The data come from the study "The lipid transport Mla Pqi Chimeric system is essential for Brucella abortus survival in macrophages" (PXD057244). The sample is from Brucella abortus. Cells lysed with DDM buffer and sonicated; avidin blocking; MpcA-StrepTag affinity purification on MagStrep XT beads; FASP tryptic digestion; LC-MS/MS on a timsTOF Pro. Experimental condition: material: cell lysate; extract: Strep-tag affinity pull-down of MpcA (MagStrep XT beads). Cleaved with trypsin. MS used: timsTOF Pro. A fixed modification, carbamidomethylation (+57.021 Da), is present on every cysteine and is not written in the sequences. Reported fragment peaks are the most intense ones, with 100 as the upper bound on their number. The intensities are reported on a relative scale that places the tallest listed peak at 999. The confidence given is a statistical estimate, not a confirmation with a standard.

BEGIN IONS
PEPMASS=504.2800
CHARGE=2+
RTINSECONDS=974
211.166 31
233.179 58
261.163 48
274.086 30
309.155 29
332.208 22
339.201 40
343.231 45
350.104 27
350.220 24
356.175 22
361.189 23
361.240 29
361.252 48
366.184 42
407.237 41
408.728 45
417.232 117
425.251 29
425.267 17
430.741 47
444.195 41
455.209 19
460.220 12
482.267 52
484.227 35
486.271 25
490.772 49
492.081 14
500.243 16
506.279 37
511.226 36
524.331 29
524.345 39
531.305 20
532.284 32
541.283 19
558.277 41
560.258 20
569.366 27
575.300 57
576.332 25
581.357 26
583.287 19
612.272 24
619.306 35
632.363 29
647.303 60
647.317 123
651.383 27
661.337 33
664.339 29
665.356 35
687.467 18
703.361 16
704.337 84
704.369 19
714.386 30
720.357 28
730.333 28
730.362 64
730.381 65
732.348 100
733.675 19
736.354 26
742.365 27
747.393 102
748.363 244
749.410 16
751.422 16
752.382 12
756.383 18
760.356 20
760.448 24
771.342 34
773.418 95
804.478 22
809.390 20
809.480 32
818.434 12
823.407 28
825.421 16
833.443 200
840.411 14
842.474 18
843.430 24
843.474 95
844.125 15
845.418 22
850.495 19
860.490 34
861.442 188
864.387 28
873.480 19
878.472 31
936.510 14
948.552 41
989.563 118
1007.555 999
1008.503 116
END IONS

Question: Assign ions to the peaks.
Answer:
748.36: b6
833.44: a7
861.44: b7
647.32: b5
747.39: y6
730.38: y6-NH3
730.36: b6-H2O
261.16: b2
430.74: y7(2+)
343.23: y3-H2O
860.49: y7
532.28: b4
361.24: y3
632.36: y5
843.43: b7-H2O
842.47: y7-H2O
500.24: internal IDRD

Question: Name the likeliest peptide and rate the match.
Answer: FIDRDTIK
Estimated confidence: 0.99
Next best: n/a

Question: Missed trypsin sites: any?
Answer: 1 found, after R4.

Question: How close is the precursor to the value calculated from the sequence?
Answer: Computed m/z 504.2796, giving +0.7 ppm error.

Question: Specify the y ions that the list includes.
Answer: y3, y5, y6 and y7.